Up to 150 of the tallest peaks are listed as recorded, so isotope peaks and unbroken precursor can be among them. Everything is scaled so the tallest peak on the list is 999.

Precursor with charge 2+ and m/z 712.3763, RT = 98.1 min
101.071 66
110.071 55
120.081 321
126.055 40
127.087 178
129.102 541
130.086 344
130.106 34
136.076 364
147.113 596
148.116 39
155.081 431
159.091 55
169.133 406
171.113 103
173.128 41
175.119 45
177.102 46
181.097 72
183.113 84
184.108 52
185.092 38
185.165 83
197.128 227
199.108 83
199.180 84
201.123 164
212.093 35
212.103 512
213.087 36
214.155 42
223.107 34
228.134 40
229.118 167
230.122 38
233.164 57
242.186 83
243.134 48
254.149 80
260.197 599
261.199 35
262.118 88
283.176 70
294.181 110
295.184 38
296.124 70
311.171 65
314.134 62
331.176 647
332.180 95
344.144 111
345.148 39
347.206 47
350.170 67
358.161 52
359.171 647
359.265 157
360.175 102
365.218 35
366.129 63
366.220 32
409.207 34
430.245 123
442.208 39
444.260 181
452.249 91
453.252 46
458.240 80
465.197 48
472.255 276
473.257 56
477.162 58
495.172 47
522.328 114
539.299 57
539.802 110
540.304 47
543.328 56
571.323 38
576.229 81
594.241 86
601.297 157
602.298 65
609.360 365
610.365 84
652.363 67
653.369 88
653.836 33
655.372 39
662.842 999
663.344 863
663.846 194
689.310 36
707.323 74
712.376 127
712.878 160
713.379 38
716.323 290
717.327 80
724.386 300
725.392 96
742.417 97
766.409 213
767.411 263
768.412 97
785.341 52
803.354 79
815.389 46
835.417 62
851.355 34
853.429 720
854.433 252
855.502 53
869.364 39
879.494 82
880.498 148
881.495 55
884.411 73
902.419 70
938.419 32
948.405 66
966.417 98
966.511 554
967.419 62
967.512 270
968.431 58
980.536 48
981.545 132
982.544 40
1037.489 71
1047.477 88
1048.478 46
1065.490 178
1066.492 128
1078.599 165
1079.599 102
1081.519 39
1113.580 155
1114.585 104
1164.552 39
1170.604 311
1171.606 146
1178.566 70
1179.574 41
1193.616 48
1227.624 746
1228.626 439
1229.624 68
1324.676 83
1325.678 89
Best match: VPGGFIEDSYVLK
Match confidence: confident, 99%
Molecular formula: C67H102N14O20
Mass error: -1.0 ppm
Explained intensity: 70%
Residues whose order the peaks leave open: none
Peaks accounted for: 662.842 (y_12^2); 663.344 (y_12^2 isotope); 1227.624 (y_11); 853.429 (y_7); 359.171 (internal-PGGF); 260.197 (y_2); 147.113 (y_1); 966.511 (y_8); 129.102 (y_1-18); 212.103 (internal-PGG); 1228.626 (y_11 isotope); 155.081 (internal-PG); 169.133 (a_2); 609.360 (y_5); 136.076 (immonium Y); 130.086 (y_1-17); 120.081 (immonium F); 1170.604 (y_10); 724.386 (y_6); 472.255 (internal-PGGFI); 967.512 (y_8 isotope); 854.433 (y_7 isotope); 197.128 (b_2); 663.846 (y_12^2 2nd isotope); 1065.490 (b_10); 127.087 (internal-PG-28); 712.878 (parent^2 isotope); 601.297 (internal-PGGFIE); 359.265 (y_3); 1113.580 (y_9); 1171.606 (y_10 isotope); 1066.492 (b_10 isotope); 712.376 (parent^2); 430.245 (a_5); 522.328 (y_4); 1114.585 (y_9 isotope); 360.175 (internal-PGGF isotope); 725.392 (y_6 isotope); 1325.678 (y_12 isotope); 262.118 (internal-GGF); 1047.477 (b_10-18); 610.365 (y_5 isotope); 1324.676 (y_12); 242.186 (y_2-18); 254.149 (b_3); 458.240 (b_5); 884.411 (b_9-18); 1037.489 (a_10); 902.419 (b_9); 283.176 (a_4); 1229.624 (y_11 2nd isotope); 350.170 (internal-SYV); 311.171 (b_4); 602.298 (internal-PGGFIE isotope); 366.129 (internal-DSY); 835.417 (y_7-18); 473.257 (internal-PGGFI isotope); 543.328 (a_6); 358.161 (internal-IED); 465.197 (internal-DSYV); 243.134 (internal-IE); 495.172 (internal-EDSY); 1048.478 (b_10-18 isotope); 815.389 (b_8); 1164.552 (b_11); 148.116 (y_1 isotope); 713.379 (parent^2 2nd isotope); 571.323 (b_6); 261.199 (y_2 isotope); 130.106 (y_1-18 isotope); 653.836 (y_12-18^2)

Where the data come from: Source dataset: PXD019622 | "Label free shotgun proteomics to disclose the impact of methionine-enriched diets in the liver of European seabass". In terms of species, the sample is from Dicentrarchus labrax. Sample details: material: liver; time: 85 days of feeding. Peptides were produced with trypsin as the protease. Instrument of acquisition: Q Exactive.